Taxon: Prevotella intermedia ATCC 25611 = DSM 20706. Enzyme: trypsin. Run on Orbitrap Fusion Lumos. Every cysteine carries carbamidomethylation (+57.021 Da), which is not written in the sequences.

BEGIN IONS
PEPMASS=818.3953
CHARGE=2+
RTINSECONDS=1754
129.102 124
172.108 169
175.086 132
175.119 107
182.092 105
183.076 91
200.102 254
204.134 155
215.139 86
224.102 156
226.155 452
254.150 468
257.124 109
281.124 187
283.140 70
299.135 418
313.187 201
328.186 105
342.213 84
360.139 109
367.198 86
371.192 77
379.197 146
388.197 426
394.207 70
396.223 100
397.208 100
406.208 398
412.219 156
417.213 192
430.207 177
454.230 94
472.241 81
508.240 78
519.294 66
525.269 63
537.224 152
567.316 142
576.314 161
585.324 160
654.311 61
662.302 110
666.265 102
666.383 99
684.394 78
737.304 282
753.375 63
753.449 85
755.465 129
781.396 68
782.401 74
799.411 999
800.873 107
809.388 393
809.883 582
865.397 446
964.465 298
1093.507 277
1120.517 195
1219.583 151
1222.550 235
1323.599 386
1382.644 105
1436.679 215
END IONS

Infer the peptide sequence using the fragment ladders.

Precursor m/z 818.3953, charge 2+, neutral mass 1634.776 Da.

y fragments, read from the C-terminus, starting with one water and one proton (19.018):
y1 175.119: +156.101 = R
y 537.224: +362.105 = unidentified residues
y 666.265: +129.041 = E
y 737.304: +71.039 = A
y 865.397: +128.093 = K
y 964.465: +99.068 = V
y 1093.507: +129.042 = E
y 1222.550: +129.043 = E
y 1323.599: +101.049 = T
y 1436.679: +113.080 = L/I
MH+ - last y ion: 199.10 = maybe A + Q; order not shown

b ions read from the N-terminal end; the starting point is a proton (1.007):
b2 200.102: +199.095 = maybe A + Q; order not shown
b3 313.187: +113.085 = L/I

Together the steps give [199.095]LTEEVKAE[362.105]R, with each open stretch written as its mass. Leu and Ile weigh the same, so both are written L.

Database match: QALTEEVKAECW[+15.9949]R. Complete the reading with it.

The gap of 199.095 is QA, calculated 199.096.
The gap of 362.105 is C[+57.0215]W[+15.9949], calculated 362.105.
The peptide's calculated mass is 1634.772 Da.

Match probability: 90%
Peak identities: precursor-NH3²⁺ = 809.883 | y6 = 865.397 | precursor-H2O²⁺ = 809.388 | y10 = 1323.599 | y7 = 964.465 | y5 = 737.304 | y8 = 1093.507 | b2 = 200.102 | y9 = 1222.550 | y11 = 1436.679 | b3 = 313.187 | a2 = 172.108 | y3 = 537.224 | y10²⁺ = 662.302 | TEE internal = 360.139 | y1 = 175.119 | b2-H2O = 182.092 | y4 = 666.265 | b4-H2O = 396.223 | b4-NH3 = 397.208 | b2-NH3 = 183.076 | b5-H2O = 525.269 | b7-H2O = 753.375 | b6-H2O = 654.311